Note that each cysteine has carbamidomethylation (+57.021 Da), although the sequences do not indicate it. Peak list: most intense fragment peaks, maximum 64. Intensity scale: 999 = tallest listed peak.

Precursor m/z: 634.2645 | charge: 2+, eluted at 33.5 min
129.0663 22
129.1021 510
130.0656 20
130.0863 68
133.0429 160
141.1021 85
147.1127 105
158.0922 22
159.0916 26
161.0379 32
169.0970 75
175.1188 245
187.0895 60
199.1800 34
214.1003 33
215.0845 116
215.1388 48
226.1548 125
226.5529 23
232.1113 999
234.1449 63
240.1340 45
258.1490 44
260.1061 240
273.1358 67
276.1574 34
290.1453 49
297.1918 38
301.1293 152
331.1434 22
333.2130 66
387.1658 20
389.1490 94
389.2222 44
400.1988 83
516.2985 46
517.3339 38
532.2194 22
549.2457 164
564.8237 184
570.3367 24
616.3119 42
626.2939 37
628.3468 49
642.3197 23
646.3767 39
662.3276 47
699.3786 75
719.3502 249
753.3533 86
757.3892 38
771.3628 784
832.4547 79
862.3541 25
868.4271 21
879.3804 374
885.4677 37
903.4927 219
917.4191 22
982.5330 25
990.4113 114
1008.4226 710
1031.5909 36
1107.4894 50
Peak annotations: y1 +R 175.1188; y2 +D 290.1453; y4 +CV 549.2457; y5 +I 662.3276; y6 +G 719.3502; y7 +C 879.3804; y8 +E 1008.4226; y9 +V 1107.4894; b2 +CV 260.1061; b3 +E 389.1490; y1-NH3 158.0922; y4-NH3 532.2194; y7-NH3 862.3541; y8-H2O 990.4113; a1 133.0429; a2 232.1113; internal CGI 331.1434
Peptide call: CVECGICVDR (high, 99%)
PTMs: only the fixed ones | Calculated monoisotopic mass: 1266.5155 Da | Mass error: -0.8 ppm | Matched intensity: 48% | Cleavages seen: 8 of 9 | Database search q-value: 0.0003 | From protein: NADPH-dependent glutamate synthase beta chain-like oxidoreductase (Ferpe_2010, H9UEW4) | Location: 196-205 | Residues the ladder does not order: C7-V8

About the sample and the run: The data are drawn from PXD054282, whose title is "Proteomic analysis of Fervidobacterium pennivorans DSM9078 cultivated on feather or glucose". Organism(s): Fervidobacterium pennivorans DSM 9078. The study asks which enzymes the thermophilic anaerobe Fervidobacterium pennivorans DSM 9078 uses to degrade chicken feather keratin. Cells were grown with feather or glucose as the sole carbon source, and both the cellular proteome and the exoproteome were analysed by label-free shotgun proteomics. Sample details: strain: DSM 9078; genome: CP003260. Protease for the digest: trypsin. The measurements were made on Orbitrap Exploris 480.